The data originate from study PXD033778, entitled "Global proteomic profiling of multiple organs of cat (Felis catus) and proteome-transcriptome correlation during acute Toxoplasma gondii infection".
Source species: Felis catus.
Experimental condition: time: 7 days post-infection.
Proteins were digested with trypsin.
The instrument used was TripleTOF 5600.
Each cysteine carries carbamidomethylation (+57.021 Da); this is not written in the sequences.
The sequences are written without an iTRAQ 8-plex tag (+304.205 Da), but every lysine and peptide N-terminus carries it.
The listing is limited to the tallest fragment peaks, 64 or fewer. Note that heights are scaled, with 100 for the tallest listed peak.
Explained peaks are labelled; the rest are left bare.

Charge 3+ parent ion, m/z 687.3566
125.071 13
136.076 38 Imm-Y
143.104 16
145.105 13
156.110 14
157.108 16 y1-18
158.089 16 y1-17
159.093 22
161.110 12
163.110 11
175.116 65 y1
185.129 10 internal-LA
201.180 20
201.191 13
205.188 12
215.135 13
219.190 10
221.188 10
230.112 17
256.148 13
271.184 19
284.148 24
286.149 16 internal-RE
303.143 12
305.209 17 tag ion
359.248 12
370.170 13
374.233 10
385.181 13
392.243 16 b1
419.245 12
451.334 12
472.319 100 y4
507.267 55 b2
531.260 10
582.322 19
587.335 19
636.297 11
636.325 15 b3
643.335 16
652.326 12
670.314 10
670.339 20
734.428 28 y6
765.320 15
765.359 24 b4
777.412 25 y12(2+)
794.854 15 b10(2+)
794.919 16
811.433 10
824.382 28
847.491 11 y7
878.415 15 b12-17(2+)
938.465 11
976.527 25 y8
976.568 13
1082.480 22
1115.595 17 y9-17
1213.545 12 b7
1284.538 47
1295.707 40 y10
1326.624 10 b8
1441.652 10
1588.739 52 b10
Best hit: SDEEYRELFDLALR [99%]
Modifications: only the fixed ones; Formula: C84[13C]7H142N23[15N]O30; Error: -2.4 ppm; Intensity explained: 50%; Cleavages seen: 9 of 13; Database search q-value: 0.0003; Species: Felis catus